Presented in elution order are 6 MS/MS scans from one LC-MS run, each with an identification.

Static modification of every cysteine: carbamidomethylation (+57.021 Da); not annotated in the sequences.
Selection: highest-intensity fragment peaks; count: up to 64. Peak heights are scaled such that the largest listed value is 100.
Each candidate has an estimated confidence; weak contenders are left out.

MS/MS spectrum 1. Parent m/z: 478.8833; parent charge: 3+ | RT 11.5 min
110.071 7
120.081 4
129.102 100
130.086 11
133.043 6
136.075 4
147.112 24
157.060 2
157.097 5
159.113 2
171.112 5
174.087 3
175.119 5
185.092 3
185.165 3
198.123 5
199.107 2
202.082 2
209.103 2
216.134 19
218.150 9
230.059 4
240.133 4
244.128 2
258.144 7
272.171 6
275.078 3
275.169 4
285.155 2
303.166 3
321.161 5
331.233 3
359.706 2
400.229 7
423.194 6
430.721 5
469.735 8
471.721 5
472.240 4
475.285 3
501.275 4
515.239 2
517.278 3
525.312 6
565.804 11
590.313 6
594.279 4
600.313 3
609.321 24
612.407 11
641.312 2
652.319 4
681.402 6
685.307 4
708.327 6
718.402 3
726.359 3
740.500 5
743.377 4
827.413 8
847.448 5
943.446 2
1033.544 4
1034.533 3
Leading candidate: NSGFSPHNGSTSSR (90%)
Modified residues: none | Precursor mass error: -0.2 ppm | Matched intensity: 10% | Backbone bonds with an ion: 7 of 13 | Protein match: non-specific serine/threonine protein kinase (A0A7M7QUU9) | Protein positions: 1700-1713 | Measured neutral mass: 1433.628 Da | Order taken from the database: N1-S2, G3-F4, G9-S13
Identified fragments: 175.119 (y1); 594.279 (y6); 708.327 (y7); 423.194 (y8^2); 471.721 (y9^2); 515.239 (y10^2); 202.082 (b2); 174.087 (a2); 110.071 (immonium H); 120.081 (immonium F)

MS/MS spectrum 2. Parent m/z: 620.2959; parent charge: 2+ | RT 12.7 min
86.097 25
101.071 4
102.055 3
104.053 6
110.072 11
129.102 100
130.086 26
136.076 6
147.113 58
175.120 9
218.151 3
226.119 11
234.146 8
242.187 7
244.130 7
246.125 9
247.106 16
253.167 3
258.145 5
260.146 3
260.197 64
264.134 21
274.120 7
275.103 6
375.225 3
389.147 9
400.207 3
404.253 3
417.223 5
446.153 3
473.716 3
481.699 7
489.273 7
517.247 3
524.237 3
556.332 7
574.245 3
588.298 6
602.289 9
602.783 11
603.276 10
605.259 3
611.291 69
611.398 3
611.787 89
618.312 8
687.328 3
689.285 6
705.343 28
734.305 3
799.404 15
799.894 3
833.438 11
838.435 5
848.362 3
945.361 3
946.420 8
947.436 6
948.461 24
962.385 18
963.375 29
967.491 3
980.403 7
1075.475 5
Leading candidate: QYDKSENDLK (99%)
Modified residues: none | Precursor mass error: -0.5 ppm | Matched intensity: 77% | Backbone bonds with an ion: 8 of 9 | Protein match: AAA+ ATPase domain-containing protein (100117671, A0A7M7IML9) | Protein positions: 43-52 | Measured neutral mass: 1238.577 Da | Order taken from the database: Q1-Y2
Identified fragments: 147.113 (y1); 260.197 (y2); 375.225 (y3); 489.273 (y4); 618.312 (y5); 705.343 (y6); 833.438 (y7); 417.223 (y7^2); 948.461 (y8); 980.403 (b8); 129.102 (y1-H2O); 130.086 (y1-NH3); 242.187 (y2-H2O); 687.328 (y6-H2O); 274.120 (b2-H2O); 275.103 (b2-NH3); 389.147 (b3-H2O); 517.247 (b4-H2O); 605.259 (b5-NH3); 734.305 (b6-NH3); 962.385 (b8-H2O); 963.375 (b8-NH3); 481.699 (b8-H2O^2); 1075.475 (b9-H2O); 101.071 (a1); 264.134 (a2); 611.291 (precursor-H2O^2); 611.787 (precursor-NH3^2); 244.130 (int. DK); 446.153 (int. SEND); 86.097 (immonium L/I); 102.055 (immonium E); 136.076 (immonium Y)

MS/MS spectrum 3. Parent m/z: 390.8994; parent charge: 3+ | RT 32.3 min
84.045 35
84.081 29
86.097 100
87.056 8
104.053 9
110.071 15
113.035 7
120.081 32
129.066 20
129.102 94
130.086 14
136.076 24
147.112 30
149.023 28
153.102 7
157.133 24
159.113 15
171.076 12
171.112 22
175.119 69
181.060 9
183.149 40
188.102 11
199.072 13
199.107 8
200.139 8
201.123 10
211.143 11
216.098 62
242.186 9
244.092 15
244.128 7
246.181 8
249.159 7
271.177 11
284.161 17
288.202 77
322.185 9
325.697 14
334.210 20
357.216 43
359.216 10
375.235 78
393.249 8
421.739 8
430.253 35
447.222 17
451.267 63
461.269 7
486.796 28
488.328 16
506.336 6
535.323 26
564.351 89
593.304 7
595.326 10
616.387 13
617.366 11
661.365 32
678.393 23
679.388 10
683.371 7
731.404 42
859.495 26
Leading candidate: TPIKDQISIR (99%)
Modified residues: none | Precursor mass error: -0.4 ppm | Matched intensity: 41% | Backbone bonds with an ion: 8 of 9 | Measured neutral mass: 1169.676 Da | Order taken from the database: D5-Q6
Identified fragments: 175.119 (y1); 288.202 (y2); 375.235 (y3); 731.404 (y6); 859.495 (y7); 430.253 (y7^2); 486.796 (y8^2); 535.323 (y9^2); 357.216 (y9^3); 199.107 (b2); 683.371 (b6); 271.177 (y2-NH3); 421.739 (y7-NH3^2); 171.112 (a2); 84.045 (immonium Q-NH3); 84.081 (immonium K-NH3); 86.097 (immonium L/I)

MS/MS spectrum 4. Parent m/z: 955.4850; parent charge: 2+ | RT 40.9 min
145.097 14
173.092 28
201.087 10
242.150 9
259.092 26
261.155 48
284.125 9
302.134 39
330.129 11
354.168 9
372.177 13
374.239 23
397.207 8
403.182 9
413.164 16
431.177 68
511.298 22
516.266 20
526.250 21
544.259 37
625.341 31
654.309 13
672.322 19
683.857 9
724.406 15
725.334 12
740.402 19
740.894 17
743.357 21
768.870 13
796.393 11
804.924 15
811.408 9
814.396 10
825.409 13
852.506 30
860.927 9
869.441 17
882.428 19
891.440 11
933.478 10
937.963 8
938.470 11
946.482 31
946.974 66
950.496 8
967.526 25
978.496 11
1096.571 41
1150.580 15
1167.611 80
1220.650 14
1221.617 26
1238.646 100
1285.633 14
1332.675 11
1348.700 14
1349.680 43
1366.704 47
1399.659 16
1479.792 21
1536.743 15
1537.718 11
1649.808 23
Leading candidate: TAEELQAAEDKVNHLNK (99%)
Modified residues: none | Precursor mass error: +0.7 ppm | Matched intensity: 91% | Backbone bonds with an ion: 15 of 16 | Measured neutral mass: 1908.955 Da | Order taken from the database: T1-A2
Identified fragments: 261.155 (y2); 374.239 (y3); 511.298 (y4); 625.341 (y5); 724.406 (y6); 852.506 (y7); 967.526 (y8); 1096.571 (y9); 1167.611 (y10); 1238.646 (y11); 1366.704 (y12); 683.857 (y12^2); 1479.792 (y13); 740.402 (y13^2); 804.924 (y14^2); 869.441 (y15^2); 173.092 (b2); 302.134 (b3); 431.177 (b4); 544.259 (b5); 672.322 (b6); 743.357 (b7); 814.396 (b8); 1285.633 (b12); 1399.659 (b13); 1536.743 (b14); 768.870 (b14^2); 1649.808 (b15); 825.409 (b15^2); 882.428 (b16^2); 950.496 (y8-NH3); 1150.580 (y10-NH3); 1220.650 (y11-H2O); 1221.617 (y11-NH3); 1348.700 (y12-H2O); 1349.680 (y12-NH3); 860.927 (y15-NH3^2); 284.125 (b3-H2O); 413.164 (b4-H2O); 526.250 (b5-H2O); 654.309 (b6-H2O); 145.097 (a2); 403.182 (a4); 516.266 (a5); 946.482 (precursor-H2O^2); 946.974 (precursor-NH3^2); 201.087 (int. AE); 242.150 (int. LQ); 259.092 (int. EE); 330.129 (int. AEE); 354.168 (int. EEL-H2O); 372.177 (int. EEL)

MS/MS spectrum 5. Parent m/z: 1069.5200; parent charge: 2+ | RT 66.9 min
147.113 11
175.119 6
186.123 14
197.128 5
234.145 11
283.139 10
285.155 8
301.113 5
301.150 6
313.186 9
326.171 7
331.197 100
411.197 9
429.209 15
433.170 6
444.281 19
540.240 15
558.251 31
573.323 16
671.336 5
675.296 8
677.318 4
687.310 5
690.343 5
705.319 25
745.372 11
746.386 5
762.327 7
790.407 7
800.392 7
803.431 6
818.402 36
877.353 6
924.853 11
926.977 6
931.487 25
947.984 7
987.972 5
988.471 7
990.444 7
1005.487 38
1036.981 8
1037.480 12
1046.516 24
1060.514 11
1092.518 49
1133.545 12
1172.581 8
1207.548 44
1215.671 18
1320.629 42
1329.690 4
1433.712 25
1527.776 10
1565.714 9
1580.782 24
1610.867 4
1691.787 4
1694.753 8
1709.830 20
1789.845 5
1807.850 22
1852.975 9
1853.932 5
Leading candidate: GADGKEFLLDSPYGDELPSK (99%)
Modified residues: none | Precursor mass error: +1.8 ppm | Matched intensity: 78% | Backbone bonds with an ion: 14 of 19 | Protein match: Aconitate hydratase, mitochondrial (A0A7M7IW42) | Protein positions: 522-541 | Measured neutral mass: 2137.025 Da | Order taken from the database: G1-G4, P12-Y13, G14-D15
Identified fragments: 147.113 (y1); 234.145 (y2); 331.197 (y3); 444.281 (y4); 573.323 (y5); 745.372 (y7); 1005.487 (y9); 1092.518 (y10); 1207.548 (y11); 1320.629 (y12); 1433.712 (y13); 1580.782 (y14); 1709.830 (y15); 301.113 (b4); 429.209 (b5); 558.251 (b6); 705.319 (b7); 818.402 (b8); 931.487 (b9); 1046.516 (b10); 1133.545 (b11); 1565.714 (b15); 1694.753 (b16); 1807.850 (b17); 313.186 (y3-H2O); 411.197 (b5-H2O); 540.240 (b6-H2O); 687.310 (b7-H2O); 800.392 (b8-H2O); 790.407 (a8); 1060.514 (precursor-H2O^2); 186.123 (int. GK); 301.150 (int. DGK); 433.170 (int. PYGD); 675.296 (int. PYGDEL)

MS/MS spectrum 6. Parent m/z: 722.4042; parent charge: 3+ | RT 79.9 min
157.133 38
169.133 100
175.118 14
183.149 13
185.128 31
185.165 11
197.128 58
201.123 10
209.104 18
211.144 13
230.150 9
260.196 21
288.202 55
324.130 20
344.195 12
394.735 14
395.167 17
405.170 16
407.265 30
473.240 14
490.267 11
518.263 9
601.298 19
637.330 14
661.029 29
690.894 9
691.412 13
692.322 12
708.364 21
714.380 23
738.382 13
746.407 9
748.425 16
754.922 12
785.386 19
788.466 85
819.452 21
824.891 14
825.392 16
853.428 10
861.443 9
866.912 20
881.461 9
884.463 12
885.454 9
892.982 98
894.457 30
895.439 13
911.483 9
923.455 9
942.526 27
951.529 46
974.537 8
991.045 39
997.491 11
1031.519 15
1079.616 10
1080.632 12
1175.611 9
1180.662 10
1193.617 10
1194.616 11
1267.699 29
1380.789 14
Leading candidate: IAPVFEQLSTKYPNAVFLK (99%)
Modified residues: none | Precursor mass error: -1.1 ppm | Matched intensity: 63% | Backbone bonds with an ion: 14 of 18 | Protein match: Thioredoxin-like protein 1 (100114636, A0A7M7LK12) | Protein positions: 40-58 | Measured neutral mass: 2164.191 Da | Order taken from the database: I1-A2, N14-V16, L18-K19
Identified fragments: 260.196 (y2); 407.265 (y3); 691.412 (y6); 788.466 (y7); 394.735 (y7^2); 951.529 (y8); 1079.616 (y9); 1180.662 (y10); 1267.699 (y11); 1380.789 (y12); 690.894 (y12^2); 754.922 (y13^2); 819.452 (y14^2); 892.982 (y15^2); 942.526 (y16^2); 991.045 (y17^2); 661.029 (y17^3); 185.128 (b2); 746.407 (y13-NH3^2); 884.463 (y15-NH3^2); 157.133 (a2); 169.133 (int. PV-CO); 197.128 (int. PV); 201.123 (int. LS); 230.150 (int. TK); 344.195 (int. PVF); 473.240 (int. PVFE); 490.267 (int. TKYP); 518.263 (int. FEQL); 601.298 (int. PVFEQ); 714.380 (int. PVFEQL)

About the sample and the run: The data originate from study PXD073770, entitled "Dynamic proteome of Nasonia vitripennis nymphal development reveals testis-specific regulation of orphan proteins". The material is from Nasonia vitripennis. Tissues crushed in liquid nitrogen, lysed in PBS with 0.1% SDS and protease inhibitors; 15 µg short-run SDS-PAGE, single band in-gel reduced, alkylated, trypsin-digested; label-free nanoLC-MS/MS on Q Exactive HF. Peptides were produced with trypsin as the protease. The instrument was Q Exactive HF.